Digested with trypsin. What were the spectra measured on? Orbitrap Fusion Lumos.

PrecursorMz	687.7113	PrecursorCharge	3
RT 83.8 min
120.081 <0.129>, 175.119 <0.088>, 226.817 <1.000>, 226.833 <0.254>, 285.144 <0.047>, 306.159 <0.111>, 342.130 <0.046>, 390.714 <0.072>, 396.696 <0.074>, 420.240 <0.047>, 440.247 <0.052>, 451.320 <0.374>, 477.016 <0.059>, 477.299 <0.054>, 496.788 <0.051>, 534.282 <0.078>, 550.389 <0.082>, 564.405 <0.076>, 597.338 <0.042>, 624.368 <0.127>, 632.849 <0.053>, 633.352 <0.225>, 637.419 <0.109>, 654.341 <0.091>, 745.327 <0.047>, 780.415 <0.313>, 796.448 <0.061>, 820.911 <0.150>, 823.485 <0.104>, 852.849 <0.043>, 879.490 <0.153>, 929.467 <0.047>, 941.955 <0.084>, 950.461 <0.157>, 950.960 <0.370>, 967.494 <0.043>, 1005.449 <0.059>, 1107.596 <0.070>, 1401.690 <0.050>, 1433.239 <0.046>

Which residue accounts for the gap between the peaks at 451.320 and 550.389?
The gap amounts to 99.069; the matching residue is valine (V) at residue mass 99.068.

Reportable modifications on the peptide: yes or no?
Modified: yes (a TMTpro tag on the N-terminus and a TMTpro tag on K14).

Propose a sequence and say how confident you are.
- [TMTpro]-GGDVFVLDMGESVK[TMTpro] (firm, 99%)

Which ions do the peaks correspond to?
[(120.081, "immonium F"), (451.320, "y1"), (534.282, "b3"), (550.389, "y2"), (632.849, "y9-NH3++"), (633.352, "b4"), (637.419, "y3"), (780.415, "b5"), (823.485, "y5"), (879.490, "b6"), (1107.596, "b8")]

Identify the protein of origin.
Nucleotide sugar epimerase/dehydratase (wbpM, Q6MMD5), residues 510 to 523.

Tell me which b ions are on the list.
b3, b4, b5, b6 and b8.